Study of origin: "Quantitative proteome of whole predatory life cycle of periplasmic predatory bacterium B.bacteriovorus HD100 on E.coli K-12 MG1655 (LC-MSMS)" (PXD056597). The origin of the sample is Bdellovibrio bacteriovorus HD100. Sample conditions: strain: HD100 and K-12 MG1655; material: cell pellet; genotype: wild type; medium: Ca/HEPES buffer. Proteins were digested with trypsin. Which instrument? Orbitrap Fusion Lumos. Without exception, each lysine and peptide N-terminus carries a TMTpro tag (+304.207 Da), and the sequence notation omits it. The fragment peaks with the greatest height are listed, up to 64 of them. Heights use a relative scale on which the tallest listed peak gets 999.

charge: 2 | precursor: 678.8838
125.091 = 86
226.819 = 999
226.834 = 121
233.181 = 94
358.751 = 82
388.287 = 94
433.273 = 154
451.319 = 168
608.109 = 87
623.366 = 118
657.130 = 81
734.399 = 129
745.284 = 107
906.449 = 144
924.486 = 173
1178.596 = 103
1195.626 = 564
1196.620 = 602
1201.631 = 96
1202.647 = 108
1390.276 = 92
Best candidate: QTAEGDK
Reliability: fair, 75%
Alternatives: -
Neutral mass: 1355.753 Da
Fragment matches: 924.486 is y6, 451.319 is y1, 433.273 is b1, 906.449 is b6, 734.399 is b4, 623.366 is y3